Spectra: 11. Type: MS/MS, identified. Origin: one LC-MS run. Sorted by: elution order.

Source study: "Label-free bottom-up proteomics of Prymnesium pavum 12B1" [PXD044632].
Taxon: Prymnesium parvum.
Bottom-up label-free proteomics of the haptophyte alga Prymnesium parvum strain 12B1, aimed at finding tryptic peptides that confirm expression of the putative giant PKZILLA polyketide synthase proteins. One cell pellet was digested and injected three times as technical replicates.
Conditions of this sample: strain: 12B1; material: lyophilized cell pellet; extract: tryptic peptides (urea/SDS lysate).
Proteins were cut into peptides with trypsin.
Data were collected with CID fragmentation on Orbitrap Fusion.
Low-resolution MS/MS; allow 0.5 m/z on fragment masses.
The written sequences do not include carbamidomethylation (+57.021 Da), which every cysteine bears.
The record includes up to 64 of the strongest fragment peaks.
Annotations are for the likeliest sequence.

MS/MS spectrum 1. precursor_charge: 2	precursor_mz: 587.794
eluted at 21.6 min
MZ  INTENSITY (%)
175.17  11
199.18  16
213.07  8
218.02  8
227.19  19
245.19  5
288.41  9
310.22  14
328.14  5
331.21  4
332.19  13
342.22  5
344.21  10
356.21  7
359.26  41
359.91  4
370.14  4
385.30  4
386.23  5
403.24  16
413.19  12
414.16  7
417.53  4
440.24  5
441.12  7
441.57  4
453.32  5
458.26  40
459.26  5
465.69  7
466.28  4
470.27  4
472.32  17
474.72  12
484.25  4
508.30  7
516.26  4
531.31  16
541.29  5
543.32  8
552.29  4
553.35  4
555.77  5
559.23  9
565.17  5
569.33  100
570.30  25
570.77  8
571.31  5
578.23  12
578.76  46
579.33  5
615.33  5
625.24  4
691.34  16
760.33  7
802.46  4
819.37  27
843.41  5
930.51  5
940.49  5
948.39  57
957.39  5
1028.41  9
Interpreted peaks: 218.02 [y2] | 332.19 [y3] | 403.24 [y4] | 531.31 [y5] | 691.34 [y6] | 819.37 [y7] | 948.39 [y8] | 474.72 [y8^2+] | 227.19 [b2] | 356.21 [b3] | 484.25 [b4] | 843.41 [b7] | 957.39 [b8] | 1028.41 [b9] | 385.30 [y4-H2O] | 386.23 [y4-NH3] | 466.28 [b4-H2O] | 940.49 [b8-NH3] | 199.18 [a2] | 328.14 [a3] | 578.76 [parent-H2O^2+]
Interpretation: ILEQCQANAK (99%)
Bonds covered: 8 of 9
Observed mass: 1173.573 Da

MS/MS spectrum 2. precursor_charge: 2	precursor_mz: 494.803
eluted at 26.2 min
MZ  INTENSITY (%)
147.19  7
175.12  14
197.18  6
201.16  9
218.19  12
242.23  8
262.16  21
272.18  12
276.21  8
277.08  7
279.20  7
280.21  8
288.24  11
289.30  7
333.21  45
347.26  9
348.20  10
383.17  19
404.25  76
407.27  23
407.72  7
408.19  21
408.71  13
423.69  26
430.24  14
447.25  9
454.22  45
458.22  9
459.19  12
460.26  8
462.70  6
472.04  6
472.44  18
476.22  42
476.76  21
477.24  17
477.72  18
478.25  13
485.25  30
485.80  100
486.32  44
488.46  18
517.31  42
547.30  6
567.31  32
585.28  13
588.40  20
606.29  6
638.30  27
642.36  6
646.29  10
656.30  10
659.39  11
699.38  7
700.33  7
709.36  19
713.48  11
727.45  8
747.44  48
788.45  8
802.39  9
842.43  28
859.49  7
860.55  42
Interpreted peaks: 147.19 [y1] | 276.21 [y2] | 347.26 [y3] | 280.21 [y5^2+] | 646.29 [y6] | 747.44 [y7] | 860.55 [y8] | 242.23 [b2] | 430.24 [b4] | 642.36 [b6] | 713.48 [b7] | 842.43 [b8] | 485.80 [parent-H2O^2+]
Interpretation: KLTSVIAEK (99%)
Bonds covered: 7 of 8
Observed mass: 987.591 Da

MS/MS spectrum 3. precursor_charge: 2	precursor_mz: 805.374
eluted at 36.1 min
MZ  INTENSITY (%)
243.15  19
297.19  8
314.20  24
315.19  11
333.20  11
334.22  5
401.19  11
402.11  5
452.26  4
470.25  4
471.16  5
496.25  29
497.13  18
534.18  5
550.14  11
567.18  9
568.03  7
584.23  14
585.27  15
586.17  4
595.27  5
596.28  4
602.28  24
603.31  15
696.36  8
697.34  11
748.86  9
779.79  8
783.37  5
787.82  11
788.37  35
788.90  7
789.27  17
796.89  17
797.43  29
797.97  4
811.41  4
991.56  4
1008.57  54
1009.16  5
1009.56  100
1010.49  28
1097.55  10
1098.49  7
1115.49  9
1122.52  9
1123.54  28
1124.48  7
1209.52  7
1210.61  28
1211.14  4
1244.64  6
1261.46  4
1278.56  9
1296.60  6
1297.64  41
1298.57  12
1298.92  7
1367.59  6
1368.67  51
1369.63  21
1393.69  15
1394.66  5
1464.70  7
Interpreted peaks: 333.20 [y3] | 496.25 [y4] | 595.27 [y5] | 696.36 [y6] | 1008.57 [y9] | 1122.52 [y10] | 1209.52 [y11] | 1296.60 [y12] | 1367.59 [y13] | 243.15 [b2] | 314.20 [b3] | 401.19 [b4] | 602.28 [b6] | 991.56 [y9-NH3] | 1278.56 [y12-H2O] | 297.19 [b3-NH3] | 470.25 [b5-H2O] | 471.16 [b5-NH3] | 584.23 [b6-H2O] | 585.27 [b6-NH3] | 783.37 [b8-NH3] | 1097.55 [b11-NH3] | 586.17 [b6-NH3 isotope] | 1098.49 [b11-NH3 isotope]
Interpretation: NQASSNPTNTVYDAK (99%)
Bonds covered: 9 of 14
Observed mass: 1608.733 Da

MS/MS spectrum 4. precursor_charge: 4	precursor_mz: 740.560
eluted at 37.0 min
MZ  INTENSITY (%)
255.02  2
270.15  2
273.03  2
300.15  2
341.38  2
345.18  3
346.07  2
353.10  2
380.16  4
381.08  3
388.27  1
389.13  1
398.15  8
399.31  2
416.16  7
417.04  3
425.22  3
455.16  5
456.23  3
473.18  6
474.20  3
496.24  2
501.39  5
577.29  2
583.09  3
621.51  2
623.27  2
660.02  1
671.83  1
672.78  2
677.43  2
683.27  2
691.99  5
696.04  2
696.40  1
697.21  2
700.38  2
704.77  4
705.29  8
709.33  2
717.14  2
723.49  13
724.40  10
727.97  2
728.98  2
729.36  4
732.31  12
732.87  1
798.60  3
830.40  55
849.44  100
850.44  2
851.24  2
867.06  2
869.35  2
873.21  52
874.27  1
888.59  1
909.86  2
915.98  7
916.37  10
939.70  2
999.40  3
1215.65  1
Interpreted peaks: 729.36 [y15^2+] | 873.21 [y17^2+] | 345.18 [b4] | 416.16 [b5] | 473.18 [b6] | 398.15 [b5-H2O] | 455.16 [b6-H2O] | 399.31 [b5-H2O isotope] | 417.04 [b5 isotope] | 474.20 [b6 isotope]
Interpretation: GSAEAGPSTEPDDKCDGGMTEADHGTPAAK (90%)
Bonds covered: 5 of 29
Observed mass: 2958.211 Da

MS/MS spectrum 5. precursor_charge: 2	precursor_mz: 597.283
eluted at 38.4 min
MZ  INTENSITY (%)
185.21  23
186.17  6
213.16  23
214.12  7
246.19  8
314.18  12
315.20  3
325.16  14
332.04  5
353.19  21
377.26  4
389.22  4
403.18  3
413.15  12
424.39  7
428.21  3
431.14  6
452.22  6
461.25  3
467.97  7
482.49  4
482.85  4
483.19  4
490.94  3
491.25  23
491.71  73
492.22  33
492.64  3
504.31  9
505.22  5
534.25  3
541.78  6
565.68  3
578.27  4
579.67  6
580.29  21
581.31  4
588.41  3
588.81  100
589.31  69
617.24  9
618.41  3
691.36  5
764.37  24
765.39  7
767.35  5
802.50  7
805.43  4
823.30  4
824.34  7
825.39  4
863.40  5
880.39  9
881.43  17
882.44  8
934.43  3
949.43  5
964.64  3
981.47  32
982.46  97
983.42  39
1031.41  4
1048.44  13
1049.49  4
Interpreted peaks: 246.19 [y2] | 377.26 [y3] | 491.25 [y4] | 823.30 [y7] | 880.39 [y8] | 981.47 [y9] | 213.16 [b2] | 314.18 [b3] | 428.21 [b5] | 805.43 [y7-H2O] | 863.40 [y8-NH3] | 353.19 [b4-H2O] | 185.21 [a2]
Interpretation: LVTGGCDNMVK (99%)
Bonds covered: 7 of 10
Observed mass: 1192.551 Da

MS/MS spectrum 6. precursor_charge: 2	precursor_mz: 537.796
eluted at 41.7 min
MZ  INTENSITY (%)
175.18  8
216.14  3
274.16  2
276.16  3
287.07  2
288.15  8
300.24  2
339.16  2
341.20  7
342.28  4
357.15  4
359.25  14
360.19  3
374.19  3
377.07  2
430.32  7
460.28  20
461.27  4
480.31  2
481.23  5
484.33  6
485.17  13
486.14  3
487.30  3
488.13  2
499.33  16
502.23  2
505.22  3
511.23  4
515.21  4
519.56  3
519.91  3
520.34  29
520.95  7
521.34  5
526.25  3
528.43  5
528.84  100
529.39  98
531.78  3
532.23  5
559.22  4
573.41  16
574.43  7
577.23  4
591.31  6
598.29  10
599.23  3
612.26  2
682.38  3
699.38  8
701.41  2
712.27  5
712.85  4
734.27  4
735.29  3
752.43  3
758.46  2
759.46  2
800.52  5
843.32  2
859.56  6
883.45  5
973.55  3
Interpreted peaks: 175.18 [y1] | 288.15 [y2] | 359.25 [y3] | 460.28 [y4] | 573.41 [y5] | 701.41 [y6] | 758.46 [y7] | 859.56 [y8] | 216.14 [b2] | 374.19 [b4] | 502.23 [b5] | 300.24 [b3-NH3] | 357.15 [b4-NH3] | 484.33 [b5-H2O] | 485.17 [b5-NH3] | 598.29 [b6-NH3] | 699.38 [b7-NH3] | 883.45 [b9-NH3] | 528.84 [parent-H2O^2+] | 360.19 [y3 isotope] | 461.27 [y4 isotope] | 486.14 [b5-NH3 isotope] | 574.43 [y5 isotope] | 599.23 [b6-NH3 isotope]
Interpretation: QSTGQLTALR (99%)
Bonds covered: 8 of 9
Observed mass: 1073.577 Da

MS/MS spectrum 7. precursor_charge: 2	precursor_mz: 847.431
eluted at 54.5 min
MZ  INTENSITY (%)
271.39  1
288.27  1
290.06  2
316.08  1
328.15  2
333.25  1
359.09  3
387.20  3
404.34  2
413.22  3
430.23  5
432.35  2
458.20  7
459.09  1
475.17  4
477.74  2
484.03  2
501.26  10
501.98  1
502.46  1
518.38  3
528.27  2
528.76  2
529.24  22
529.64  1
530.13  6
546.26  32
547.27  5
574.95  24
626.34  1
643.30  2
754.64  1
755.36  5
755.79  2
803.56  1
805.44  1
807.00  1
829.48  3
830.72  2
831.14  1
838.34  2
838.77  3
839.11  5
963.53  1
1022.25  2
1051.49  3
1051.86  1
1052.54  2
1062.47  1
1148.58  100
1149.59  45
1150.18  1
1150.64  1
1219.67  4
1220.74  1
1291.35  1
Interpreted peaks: 1051.49 [y10] | 1148.58 [y11] | 574.95 [y11^2+] | 1219.67 [y12] | 755.36 [y15^2+] | 404.34 [b4] | 475.17 [b5] | 546.26 [b6] | 643.30 [b7] | 387.20 [b4-NH3] | 458.20 [b5-NH3] | 528.27 [b6-H2O] | 529.24 [b6-NH3] | 459.09 [b5-NH3 isotope] | 547.27 [b6 isotope] | 1149.59 [y11 isotope] | 1220.74 [y12 isotope]
Interpretation: NAFAAAPPPPPQTASTR (90%)
Bonds covered: 5 of 16
Observed mass: 1692.847 Da

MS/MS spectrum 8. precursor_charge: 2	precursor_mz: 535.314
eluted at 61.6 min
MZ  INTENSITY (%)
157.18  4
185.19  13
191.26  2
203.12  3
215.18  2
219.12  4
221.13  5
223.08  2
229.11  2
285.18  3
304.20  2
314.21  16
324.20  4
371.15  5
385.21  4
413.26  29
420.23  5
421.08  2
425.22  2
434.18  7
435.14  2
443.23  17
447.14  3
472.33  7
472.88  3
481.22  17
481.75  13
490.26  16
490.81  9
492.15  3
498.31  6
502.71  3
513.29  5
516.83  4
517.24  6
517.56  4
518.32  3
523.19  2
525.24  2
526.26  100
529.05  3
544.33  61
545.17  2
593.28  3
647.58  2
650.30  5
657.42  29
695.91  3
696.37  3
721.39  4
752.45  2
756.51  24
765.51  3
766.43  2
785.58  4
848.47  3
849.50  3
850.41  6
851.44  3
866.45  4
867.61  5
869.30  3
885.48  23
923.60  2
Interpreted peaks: 544.33 [y5] | 657.42 [y6] | 756.51 [y7] | 885.48 [y8] | 443.23 [y8^2+] | 185.19 [b2] | 314.21 [b3] | 413.26 [b4] | 923.60 [b9] | 867.61 [y8-H2O] | 490.81 [y9-H2O^2+] | 157.18 [a2] | 385.21 [a4] | 498.31 [a5] | 545.17 [y5 isotope]
Interpretation: ALEVIPNSVK (99%)
Bonds covered: 5 of 9
Observed mass: 1068.613 Da

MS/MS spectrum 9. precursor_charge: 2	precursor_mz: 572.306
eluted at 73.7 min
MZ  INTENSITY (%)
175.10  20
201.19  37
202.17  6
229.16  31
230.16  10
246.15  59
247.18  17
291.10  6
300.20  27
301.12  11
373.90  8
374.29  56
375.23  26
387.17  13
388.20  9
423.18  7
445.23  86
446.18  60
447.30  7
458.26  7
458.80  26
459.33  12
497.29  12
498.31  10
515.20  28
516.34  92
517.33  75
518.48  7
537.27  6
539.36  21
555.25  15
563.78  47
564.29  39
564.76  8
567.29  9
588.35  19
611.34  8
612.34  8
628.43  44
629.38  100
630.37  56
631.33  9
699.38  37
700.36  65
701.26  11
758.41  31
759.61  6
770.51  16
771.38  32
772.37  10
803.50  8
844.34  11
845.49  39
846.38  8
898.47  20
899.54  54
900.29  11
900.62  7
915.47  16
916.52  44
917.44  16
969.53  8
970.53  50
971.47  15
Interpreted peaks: 175.10 [y1] | 246.15 [y2] | 374.29 [y3] | 445.23 [y4] | 516.34 [y5] | 629.38 [y6] | 915.47 [y9] | 458.26 [y9^2+] | 229.16 [b2] | 300.20 [b3] | 387.17 [b4] | 515.20 [b5] | 628.43 [b6] | 699.38 [b7] | 770.51 [b8] | 898.47 [b9] | 969.53 [b10] | 497.29 [b5-H2O] | 611.34 [b6-NH3] | 201.19 [a2] | 564.29 [parent-NH3^2+]
Interpretation: DIASQIAAQAR (99%)
Bonds covered: 9 of 10
Observed mass: 1142.597 Da

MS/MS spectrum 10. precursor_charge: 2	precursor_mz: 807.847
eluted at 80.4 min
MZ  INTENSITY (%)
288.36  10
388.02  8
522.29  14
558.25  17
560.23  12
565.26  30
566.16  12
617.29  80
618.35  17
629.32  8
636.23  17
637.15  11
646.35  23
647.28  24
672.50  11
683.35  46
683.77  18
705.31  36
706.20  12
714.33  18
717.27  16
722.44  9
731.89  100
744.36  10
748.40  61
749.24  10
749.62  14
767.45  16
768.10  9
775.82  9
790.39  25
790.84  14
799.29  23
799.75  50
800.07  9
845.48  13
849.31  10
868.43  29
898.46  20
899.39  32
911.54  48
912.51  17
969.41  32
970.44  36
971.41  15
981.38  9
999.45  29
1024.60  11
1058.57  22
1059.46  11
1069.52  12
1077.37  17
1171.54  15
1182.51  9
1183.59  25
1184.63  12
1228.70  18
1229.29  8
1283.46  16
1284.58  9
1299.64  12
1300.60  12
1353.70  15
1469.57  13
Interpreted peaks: 565.26 [y5] | 636.23 [y6] | 767.45 [y7] | 898.46 [y8] | 969.41 [y9] | 1182.51 [y11] | 646.35 [b6] | 717.27 [b7] | 1353.70 [b13] | 629.32 [b6-NH3] | 799.75 [parent-NH3^2+] | 566.16 [y5 isotope]
Interpretation: DM(ox)GLNVAMMADSTSR (90%)
Bonds covered: 7 of 14
Observed mass: 1613.679 Da

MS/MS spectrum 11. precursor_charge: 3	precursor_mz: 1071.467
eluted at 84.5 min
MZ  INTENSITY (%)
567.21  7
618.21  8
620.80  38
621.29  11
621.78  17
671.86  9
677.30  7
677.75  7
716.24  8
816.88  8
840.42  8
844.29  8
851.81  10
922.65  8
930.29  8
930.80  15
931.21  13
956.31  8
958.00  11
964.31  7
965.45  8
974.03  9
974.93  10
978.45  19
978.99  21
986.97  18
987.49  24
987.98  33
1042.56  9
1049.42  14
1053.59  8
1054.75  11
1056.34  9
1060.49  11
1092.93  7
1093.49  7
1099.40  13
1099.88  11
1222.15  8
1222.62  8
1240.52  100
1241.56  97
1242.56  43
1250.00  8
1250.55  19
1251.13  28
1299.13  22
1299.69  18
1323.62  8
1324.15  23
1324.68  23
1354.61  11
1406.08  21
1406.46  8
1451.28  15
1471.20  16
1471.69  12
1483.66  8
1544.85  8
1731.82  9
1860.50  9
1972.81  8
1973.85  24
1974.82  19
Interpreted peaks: 716.24 [y7] | 844.29 [y8] | 1240.52 [y13] | 620.80 [y13^2+] | 677.30 [y14^2+] | 1250.55 [y26^2+] | 1323.62 [y27^2+] | 567.21 [b5] | 930.80 [b18^2+] | 1972.81 [b19] | 986.97 [b19^2+] | 1092.93 [b22^2+] | 1222.62 [y13-H2O] | 840.42 [b8-H2O] | 1099.40 [b11-H2O or y22^2+] | 1241.56 [y13 isotope]
Interpretation: SGQMYFGSSATGDRGEVELPGGGQQVGMDSHA (90%)
Bonds covered: 7 of 31
Observed mass: 3211.379 Da